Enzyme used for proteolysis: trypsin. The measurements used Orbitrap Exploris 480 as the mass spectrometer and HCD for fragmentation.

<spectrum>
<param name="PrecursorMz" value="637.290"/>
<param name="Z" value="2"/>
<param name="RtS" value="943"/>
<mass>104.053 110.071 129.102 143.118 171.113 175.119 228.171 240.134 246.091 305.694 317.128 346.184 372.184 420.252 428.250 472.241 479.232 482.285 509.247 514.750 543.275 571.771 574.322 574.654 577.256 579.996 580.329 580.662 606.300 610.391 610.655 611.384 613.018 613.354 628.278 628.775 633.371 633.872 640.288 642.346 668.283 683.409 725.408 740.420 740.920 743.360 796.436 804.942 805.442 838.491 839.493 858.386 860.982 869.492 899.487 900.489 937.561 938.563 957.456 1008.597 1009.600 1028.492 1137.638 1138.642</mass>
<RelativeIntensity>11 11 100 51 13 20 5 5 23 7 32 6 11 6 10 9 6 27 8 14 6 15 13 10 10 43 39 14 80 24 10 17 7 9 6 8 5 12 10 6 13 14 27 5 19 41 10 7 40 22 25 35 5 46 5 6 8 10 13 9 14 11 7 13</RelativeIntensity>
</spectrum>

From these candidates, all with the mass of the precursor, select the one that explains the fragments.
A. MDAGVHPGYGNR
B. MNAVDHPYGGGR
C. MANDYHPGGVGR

B: MNAVDHPYGGGR.

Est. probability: 99%
Interpreted peaks:
y1	175.12
y4	346.18
y5	509.25
y6	606.30
y7	743.36
y7^2+	372.18
y8	858.39
y9	957.46
y9^2+	479.23
y10	1028.49
y10^2+	514.75
y11^2+	571.77
b2	246.09
b3	317.13
b6	668.28
a6	640.29
p-NH3^2+	628.78
immonium M	104.05
immonium H	110.07